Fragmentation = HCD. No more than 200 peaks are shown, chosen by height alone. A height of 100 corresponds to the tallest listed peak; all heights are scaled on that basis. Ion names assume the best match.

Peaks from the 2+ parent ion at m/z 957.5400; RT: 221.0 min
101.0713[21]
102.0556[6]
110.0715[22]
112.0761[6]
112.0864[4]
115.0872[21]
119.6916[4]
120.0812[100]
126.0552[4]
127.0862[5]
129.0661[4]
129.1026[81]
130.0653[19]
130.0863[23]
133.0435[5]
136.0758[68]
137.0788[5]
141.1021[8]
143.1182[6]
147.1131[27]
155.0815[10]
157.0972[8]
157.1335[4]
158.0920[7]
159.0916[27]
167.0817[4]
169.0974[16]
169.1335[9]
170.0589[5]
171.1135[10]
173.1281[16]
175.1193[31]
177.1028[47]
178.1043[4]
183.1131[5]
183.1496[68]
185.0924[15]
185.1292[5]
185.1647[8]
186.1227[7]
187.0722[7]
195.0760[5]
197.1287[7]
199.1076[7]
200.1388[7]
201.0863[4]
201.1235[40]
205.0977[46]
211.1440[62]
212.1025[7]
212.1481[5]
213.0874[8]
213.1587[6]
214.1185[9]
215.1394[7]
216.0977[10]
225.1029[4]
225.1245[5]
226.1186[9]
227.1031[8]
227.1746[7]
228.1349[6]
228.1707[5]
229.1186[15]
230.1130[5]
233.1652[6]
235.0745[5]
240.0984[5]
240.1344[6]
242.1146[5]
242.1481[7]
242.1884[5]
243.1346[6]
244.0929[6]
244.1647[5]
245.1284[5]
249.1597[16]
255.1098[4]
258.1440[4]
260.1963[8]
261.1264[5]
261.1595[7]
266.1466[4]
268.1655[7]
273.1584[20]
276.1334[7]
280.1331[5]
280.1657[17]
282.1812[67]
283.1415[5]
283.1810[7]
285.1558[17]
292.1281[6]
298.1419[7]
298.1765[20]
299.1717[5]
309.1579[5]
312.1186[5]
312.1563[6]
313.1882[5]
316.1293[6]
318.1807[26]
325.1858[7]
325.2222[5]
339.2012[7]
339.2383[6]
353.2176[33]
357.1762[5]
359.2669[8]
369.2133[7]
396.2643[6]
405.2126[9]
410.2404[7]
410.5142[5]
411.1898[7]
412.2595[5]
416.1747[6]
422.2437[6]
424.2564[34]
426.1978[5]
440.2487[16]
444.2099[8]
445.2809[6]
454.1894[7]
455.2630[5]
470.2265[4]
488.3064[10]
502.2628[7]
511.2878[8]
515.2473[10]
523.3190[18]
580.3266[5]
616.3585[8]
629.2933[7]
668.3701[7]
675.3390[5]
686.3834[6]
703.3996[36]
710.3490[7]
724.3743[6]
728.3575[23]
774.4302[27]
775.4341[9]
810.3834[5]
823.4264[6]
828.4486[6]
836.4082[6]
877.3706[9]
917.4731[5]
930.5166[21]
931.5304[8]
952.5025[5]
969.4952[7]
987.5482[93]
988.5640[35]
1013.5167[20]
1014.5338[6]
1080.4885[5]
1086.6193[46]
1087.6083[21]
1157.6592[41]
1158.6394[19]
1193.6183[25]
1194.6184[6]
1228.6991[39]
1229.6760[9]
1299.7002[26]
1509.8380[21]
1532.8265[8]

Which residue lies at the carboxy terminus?
Residue: lysine (K).

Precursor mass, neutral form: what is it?
Computed: 1913.065 Da. Method: (m/z − 1.00728) × 2.

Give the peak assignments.
* 120.0812 = immonium F
* 987.5482 = y10
* 129.1026 = y1-H2O
* 282.1812 = internal PLA
* 177.1028 = a2
* 205.0977 = b2
* 1086.6193 = y11
* 1157.6592 = y12
* 1228.6991 = y13
* 703.3996 = y6
* 424.2564 = internal PLAAA
* 353.2176 = internal PLAA
* 774.4302 = y7
* 147.1131 = y1
* 1299.7002 = y14
* 318.1807 = b3
* 130.0863 = y1-NH3
* 1509.8380 = y16
* 101.0713 = immonium Q
* 930.5166 = y9
* 298.1765 = internal LSP
* 523.3190 = internal PLAAAV
* 280.1657 = internal LSP-H2O
* 285.1558 = internal AVGG
* 488.3064 = y4
* 405.2126 = b4
* 214.1185 = internal AAA
* 775.4341 = y7 iso1
* 444.2099 = internal SQEV
* 616.3585 = y5
* 359.2669 = y3
* 260.1963 = y2
* 369.2133 = internal SPLA
* 668.3701 = b7-H2O
* 502.2628 = b5
* 242.1481 = internal AAV
* 102.0556 = immonium E
* 686.3834 = b7
* 416.1747 = internal ASQE
* 228.1349 = internal AVG
* 240.1344 = internal VAS-H2O
* 828.4486 = b9
* 313.1882 = internal AAAV
* 357.1762 = internal QEV
* 299.1717 = internal AAVG
* 258.1440 = internal VAS
* 178.1043 = a2 iso1

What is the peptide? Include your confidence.
GFLSPLAAAVGGVASQEVLK (firm, 99%)